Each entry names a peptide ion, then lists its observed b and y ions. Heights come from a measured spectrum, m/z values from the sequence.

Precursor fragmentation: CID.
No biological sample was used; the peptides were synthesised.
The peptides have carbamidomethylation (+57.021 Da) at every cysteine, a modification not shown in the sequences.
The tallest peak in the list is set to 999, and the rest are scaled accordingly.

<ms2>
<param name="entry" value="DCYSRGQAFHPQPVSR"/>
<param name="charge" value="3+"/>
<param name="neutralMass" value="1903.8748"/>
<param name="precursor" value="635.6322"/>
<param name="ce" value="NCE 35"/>
<moz>262.151 276.065 342.195 410.725 439.128 458.272 469.693 484.259 519.778 526.160 543.227 583.807 586.331 611.757 660.283 682.261 683.383 690.368 724.312 733.884 739.283 772.839 815.416 820.442 822.373 865.889 867.341 938.378 1085.447 1222.506 1223.628</moz>
<h>88 22 143 66 22 340 22 33 66 22 44 33 55 439 11 33 999 22 132 22 22 33 55 77 121 33 33 66 296 165 77</h>
<assignment>"y2" "b2" "y6++" "y7++" "b3" "y4" "b8++" "y8++" "y9++" "b4" "b9++" "y10++" "y5" "b10++" "b11++" "b5" "y6" "y12++" "b12++" "y13++" "b6" "b13++" "y14++" "y7" "b14++" "b15++" "b7" "b8" "b9" "b10" "y11"</assignment>
</ms2>

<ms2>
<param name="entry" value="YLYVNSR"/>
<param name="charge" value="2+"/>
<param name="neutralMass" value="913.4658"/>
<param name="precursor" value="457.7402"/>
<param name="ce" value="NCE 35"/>
<moz>277.155 319.666 376.194 440.218 475.262 539.286 638.326 751.410</moz>
<h>350 30 80 90 150 30 999 20</h>
<assignment>"b2" "y5++" "y3" "b3" "y4" "b4" "y5" "y6"</assignment>
</ms2>

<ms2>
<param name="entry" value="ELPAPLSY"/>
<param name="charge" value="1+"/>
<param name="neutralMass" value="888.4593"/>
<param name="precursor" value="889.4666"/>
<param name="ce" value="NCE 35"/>
<moz>269.113 479.250 550.287 621.361 647.340 708.393</moz>
<h>10 539 10 40 999 90</h>
<assignment>"y2" "y4" "y5" "b6" "y6" "b7"</assignment>
</ms2>

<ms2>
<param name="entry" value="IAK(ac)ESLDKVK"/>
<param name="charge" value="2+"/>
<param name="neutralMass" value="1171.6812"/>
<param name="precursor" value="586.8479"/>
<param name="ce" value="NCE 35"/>
<moz>185.128 246.181 301.697 355.234 374.276 400.213 464.261 484.277 489.303 494.787 513.795 530.306 571.309 602.387 684.393 689.419 799.420 818.462 927.515 988.567 1026.583 1059.604</moz>
<h>40 90 10 360 310 10 10 100 100 999 20 829 40 80 50 440 240 609 100 280 410 70</h>
<assignment>"b2" "y2" "y5++" "b3" "y3" "b7++" "b8++" "b4" "y4" "y8++" "b9++" "y9++" "b5" "y5" "b6" "y6" "b7" "y7" "b8" "y8" "b9" "y9"</assignment>
</ms2>

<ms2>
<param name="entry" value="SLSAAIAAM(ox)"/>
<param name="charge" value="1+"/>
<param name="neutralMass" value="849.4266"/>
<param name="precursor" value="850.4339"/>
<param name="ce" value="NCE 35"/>
<moz>308.127 421.212 430.230 492.249 543.314 563.286 614.351 650.318 685.388</moz>
<h>133 333 250 150 699 200 733 400 999</h>
<assignment>"y3" "y4" "b5" "y5" "b6" "y6" "b7" "y7" "b8"</assignment>
</ms2>

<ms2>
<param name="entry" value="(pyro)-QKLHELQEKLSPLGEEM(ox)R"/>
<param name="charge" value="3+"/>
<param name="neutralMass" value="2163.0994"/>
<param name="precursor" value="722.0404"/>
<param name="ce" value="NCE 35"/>
<moz>226.102 240.134 245.642 290.623 310.164 319.134 322.154 353.218 375.676 424.203 430.735 451.197 467.719 490.277 495.256 524.261 559.304 580.240 588.308 615.846 619.320 637.261 652.829 659.362 707.888 716.859 732.404 750.345 764.430 773.401 792.941 837.922 847.398 857.462 860.462 906.451 921.983 934.430 962.993 989.505 995.501 1027.041 1047.514 1117.600 1230.684 1304.651 1317.716</moz>
<h>20 70 20 10 20 20 80 90 60 330 90 60 70 180 70 60 340 110 210 629 240 539 80 779 160 80 140 190 290 300 120 360 999 110 260 280 80 619 150 230 40 20 230 110 50 10 130</h>
<assignment>"y3++" "b2" "b4++" "y4++" "b5++" "y5++" "y2" "b3" "y6++" "y7++" "b7++" "y3" "y8++" "b4" "b8++" "y9++" "b9++" "y4" "y10++" "b10++" "b5" "y5" "y11++" "b11++" "b12++" "y12++" "b6" "y6" "b13++" "y13++" "b14++" "y14++" "y7" "b15++" "b7" "y15++" "b16++" "y8" "y16++" "b8" "b17++" "y17++" "y9" "b9" "b10" "y11" "b11"</assignment>
</ms2>

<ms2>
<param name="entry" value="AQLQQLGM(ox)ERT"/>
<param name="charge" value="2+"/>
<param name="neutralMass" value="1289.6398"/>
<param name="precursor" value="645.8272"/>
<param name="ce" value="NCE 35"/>
<moz>200.103 276.167 313.187 405.209 425.708 441.246 489.737 546.279 552.245 569.304 586.298 609.266 610.309 682.388 722.350 739.410 850.409 886.445 978.467 1015.488 1091.551</moz>
<h>67 40 81 81 27 54 40 243 135 149 999 500 283 189 297 40 257 67 162 54 175</h>
<assignment>"b2" "y2" "b3" "y3" "y7++" "b4" "y8++" "y9++" "y4" "b5" "b10++" "y5" "y10++" "b6" "y6" "b7" "y7" "b8" "y8" "b9" "y9"</assignment>
</ms2>